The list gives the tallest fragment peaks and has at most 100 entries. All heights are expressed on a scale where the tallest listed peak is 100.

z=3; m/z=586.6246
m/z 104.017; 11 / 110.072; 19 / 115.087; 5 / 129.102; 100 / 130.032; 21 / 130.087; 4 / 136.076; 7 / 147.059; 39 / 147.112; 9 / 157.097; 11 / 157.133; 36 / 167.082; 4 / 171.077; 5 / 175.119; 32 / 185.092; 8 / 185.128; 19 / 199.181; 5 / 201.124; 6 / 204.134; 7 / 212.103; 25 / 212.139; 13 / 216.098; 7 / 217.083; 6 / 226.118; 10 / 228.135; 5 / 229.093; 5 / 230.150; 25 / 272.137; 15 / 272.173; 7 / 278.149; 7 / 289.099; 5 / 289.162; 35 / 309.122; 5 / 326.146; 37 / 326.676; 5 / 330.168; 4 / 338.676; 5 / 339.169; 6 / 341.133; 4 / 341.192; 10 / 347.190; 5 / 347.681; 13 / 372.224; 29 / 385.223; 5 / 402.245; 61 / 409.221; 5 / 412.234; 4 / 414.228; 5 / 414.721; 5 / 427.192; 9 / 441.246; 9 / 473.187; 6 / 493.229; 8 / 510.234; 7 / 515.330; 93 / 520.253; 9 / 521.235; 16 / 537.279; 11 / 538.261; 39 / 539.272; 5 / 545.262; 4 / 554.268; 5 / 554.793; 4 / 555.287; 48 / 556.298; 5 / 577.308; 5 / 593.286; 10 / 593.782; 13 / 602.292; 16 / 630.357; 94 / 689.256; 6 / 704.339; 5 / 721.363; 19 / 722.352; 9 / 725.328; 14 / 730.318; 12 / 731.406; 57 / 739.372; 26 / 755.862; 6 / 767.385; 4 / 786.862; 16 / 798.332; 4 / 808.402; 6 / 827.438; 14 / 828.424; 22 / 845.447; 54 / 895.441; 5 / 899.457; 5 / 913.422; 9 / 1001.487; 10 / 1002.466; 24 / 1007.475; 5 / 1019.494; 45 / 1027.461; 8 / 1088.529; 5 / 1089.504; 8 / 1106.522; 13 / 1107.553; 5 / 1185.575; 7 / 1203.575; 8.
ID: KTPNNPSC(+71.04)NTDLINR
Match confidence: 90%
Modified residues: propionamide on C8
Elemental formula: C71H120N24O26S
Matched intensity: 65%
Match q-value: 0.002
Protein's organism: Mus musculus
Observed mass: 1756.852 Da
Fragment annotation:
* 157.10 = int PS-CO
* 167.08 = int PS-H2O
* 175.12 = y1
* 185.09 = int PS
* 212.10 = int PN
* 212.14 = b2-H2O
* 216.10 = int NT
* 217.08 = int TD
* 228.14 = int IN
* 229.09 = int NN
* 230.15 = b2
* 272.14 = y2-NH3
* 278.15 = b5++
* 289.10 = int C(+71.04)N
* 289.16 = y2
* 326.15 = int PNN
* 326.68 = b6++
* 330.17 = int TDL
* 385.22 = y3-NH3
* 402.25 = y3
* 414.23 = y7-H2O++
* 427.19 = int TPNN
* 441.25 = b4
* 510.23 = int PNNPS
* 515.33 = y4
* 537.28 = b5-H2O
* 538.26 = b5-NH3
* 555.29 = b5
* 593.29 = y10-H2O++
* 593.78 = y10-NH3++
* 602.29 = y10++
* 630.36 = y5
* 689.26 = int PSC(+71.04)NTD
* 721.36 = b7-H2O
* 722.35 = b7-NH3
* 731.41 = y6
* 739.37 = b7
* 755.86 = y13-H2O++
* 827.44 = y7-H2O
* 828.42 = y7-NH3
* 845.45 = y7
* 913.42 = b8
* 1001.49 = y8-H2O
* 1002.47 = y8-NH3
* 1019.49 = y8
* 1027.46 = b9
* 1089.50 = y9-NH3
* 1106.52 = y9
* 1185.58 = y10-H2O
* 1203.58 = y10

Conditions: Organism of origin: Mus musculus. Conditions of this sample: genotype: wild type; material: skeletal muscle; extract: integral membrane fraction (carbonate-extracted); time: adult. The digesting enzyme was trypsin.